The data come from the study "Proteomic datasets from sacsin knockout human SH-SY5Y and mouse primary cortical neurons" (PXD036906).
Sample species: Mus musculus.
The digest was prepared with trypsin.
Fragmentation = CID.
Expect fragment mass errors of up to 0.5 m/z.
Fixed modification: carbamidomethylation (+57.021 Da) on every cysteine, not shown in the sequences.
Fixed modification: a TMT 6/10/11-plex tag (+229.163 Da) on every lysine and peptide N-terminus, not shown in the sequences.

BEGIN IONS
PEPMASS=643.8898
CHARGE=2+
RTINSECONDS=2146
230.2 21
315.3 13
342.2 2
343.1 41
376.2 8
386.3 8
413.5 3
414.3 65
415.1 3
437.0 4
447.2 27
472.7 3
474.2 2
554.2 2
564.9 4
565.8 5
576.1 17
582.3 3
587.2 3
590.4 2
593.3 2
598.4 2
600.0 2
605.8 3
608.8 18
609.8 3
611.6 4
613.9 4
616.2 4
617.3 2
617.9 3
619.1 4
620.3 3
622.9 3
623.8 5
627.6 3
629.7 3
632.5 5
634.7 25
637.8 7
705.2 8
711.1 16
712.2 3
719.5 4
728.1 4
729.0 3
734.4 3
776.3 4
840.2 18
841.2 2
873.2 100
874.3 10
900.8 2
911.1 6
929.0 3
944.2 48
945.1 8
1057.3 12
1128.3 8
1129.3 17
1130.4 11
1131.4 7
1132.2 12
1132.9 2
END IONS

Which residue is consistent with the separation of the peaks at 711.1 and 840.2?
gap=129.1; residue=glutamate (E); residue mass=129.0

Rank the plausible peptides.
LAPAEEAK
Assignment confidence: confident, 99%
Other possibilities: n/a

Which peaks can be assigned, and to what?
| m/z | ion |
|---|---|
| 376.2 | y1 |
| 447.2 | y2 |
| 576.1 | y3 |
| 705.2 | y4 |
| 776.3 | y5 |
| 873.2 | y6 |
| 944.2 | y7 |
| 343.1 | b1 |
| 414.3 | b2 |
| 582.3 | b4 |
| 711.1 | b5 |
| 840.2 | b6 |
| 554.2 | a4 |
| 634.7 | precursor-H2O++ |
| 415.1 | b2 M+1 |
| 712.2 | b5 M+1 |
| 841.2 | b6 M+1 |
| 874.3 | y6 M+1 |
| 945.1 | y7 M+1 |